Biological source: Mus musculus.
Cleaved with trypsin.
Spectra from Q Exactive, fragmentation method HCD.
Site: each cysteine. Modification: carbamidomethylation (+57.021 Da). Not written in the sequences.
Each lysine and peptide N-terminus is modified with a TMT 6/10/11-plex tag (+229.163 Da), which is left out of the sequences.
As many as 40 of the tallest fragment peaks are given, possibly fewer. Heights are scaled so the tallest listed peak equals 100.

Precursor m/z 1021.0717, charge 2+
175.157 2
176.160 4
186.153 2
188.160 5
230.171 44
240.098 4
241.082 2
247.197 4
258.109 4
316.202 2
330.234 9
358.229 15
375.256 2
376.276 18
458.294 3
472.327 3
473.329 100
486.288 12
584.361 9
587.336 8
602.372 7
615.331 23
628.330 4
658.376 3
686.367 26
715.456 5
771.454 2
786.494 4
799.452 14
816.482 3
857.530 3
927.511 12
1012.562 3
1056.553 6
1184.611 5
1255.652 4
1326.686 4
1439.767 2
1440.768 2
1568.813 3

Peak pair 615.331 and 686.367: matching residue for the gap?
The interval measures 71.036 and matches alanine (A), residue mass 71.037.

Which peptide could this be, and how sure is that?
QQEALQEQAALEPK [very strong]

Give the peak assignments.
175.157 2 ?
176.160 4 ?
186.153 2 ?
188.160 5 ?
230.171 44 tag ion
240.098 4 int. QE-H2O
241.082 2 ?
247.197 4 ?
258.109 4 int. QE
316.202 2 ?
330.234 9 a1
358.229 15 b1
375.256 2 ?
376.276 18 y1
458.294 3 a2
472.327 3 ?
473.329 100 y2
486.288 12 b2
584.361 9 y3-H2O
587.336 8 a3
602.372 7 y3
615.331 23 b3
628.330 4 ?
658.376 3 a4
686.367 26 b4
715.456 5 y4
771.454 2 a5
786.494 4 y5
799.452 14 b5
816.482 3 ?
857.530 3 y6
927.511 12 b6
1012.562 3 p-NH3++
1056.553 6 b7
1184.611 5 b8
1255.652 4 b9
1326.686 4 b10
1439.767 2 b11
1440.768 2 b11 13C
1568.813 3 b12

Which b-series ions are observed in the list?
b1, b2, b3, b4, b5, b6, b7, b8, b9, b10, b11 and b12.